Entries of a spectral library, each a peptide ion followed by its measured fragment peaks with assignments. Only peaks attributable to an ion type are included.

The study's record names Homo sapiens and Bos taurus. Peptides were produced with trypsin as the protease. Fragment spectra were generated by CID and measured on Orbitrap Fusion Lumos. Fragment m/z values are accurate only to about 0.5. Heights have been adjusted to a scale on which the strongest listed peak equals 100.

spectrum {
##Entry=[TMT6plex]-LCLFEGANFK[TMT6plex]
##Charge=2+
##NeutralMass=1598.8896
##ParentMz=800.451
m/z | intensité | attribution
:-: | :-: | :-:
343.2 | 21 | b1
376.3 | 23 | y1
446.2 | 32 | b2
523.3 | 33 | y2
559.3 | 38 | b3
637.3 | 29 | y3
678.4 | 16 | a4
706.5 | 53 | b4
708.4 | 20 | y4
765.5 | 100 | y5
835.5 | 59 | b5
836.5 | 22 | b5 isotope
892.5 | 16 | b6
894.5 | 63 | y6
895.5 | 18 | y6 isotope
963.5 | 34 | b7
1041.5 | 64 | y7
1042.5 | 26 | y7 isotope
1077.6 | 39 | b8
1154.6 | 25 | y8
1224.5 | 19 | b9
1257.6 | 59 | y9
1258.6 | 33 | y9 isotope
}
Probability: 99%